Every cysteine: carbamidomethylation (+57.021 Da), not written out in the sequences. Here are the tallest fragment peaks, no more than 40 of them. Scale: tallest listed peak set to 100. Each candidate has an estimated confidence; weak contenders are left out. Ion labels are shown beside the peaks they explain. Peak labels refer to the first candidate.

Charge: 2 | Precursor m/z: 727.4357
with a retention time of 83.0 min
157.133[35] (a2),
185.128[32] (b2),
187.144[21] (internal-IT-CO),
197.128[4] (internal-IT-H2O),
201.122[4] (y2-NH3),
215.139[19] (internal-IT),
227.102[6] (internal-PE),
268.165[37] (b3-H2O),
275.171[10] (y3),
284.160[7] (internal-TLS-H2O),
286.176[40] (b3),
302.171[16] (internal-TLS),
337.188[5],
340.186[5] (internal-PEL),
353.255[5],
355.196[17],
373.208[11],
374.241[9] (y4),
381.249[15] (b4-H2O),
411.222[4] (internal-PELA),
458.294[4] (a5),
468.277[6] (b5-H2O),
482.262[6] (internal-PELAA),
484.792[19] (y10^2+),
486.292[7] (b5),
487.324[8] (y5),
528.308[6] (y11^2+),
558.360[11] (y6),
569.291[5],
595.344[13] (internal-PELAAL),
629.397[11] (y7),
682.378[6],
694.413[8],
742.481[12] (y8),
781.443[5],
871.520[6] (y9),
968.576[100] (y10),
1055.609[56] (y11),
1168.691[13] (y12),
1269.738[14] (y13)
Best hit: AITLSPELAALVGAK [confident, 99%]
Mods: none
Theoretical neutral mass: 1452.8552 Da
Precursor error: +1.1 ppm
Cleavages seen: 11 of 14
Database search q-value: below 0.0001
Source protein: Upstream activation factor subunit spp27 (A0A7M7GD48)
Protein positions: 192-206
Organism: Nasonia vitripennis
Precursor neutral mass: 1452.857 Da
Stretches of unproven order: A1-I2, G13-K15

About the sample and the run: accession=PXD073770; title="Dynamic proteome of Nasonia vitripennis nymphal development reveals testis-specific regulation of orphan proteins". The origin of the sample is Nasonia vitripennis. Proteins were cut into peptides with trypsin. The experiment used Q Exactive HF as its mass spectrometer.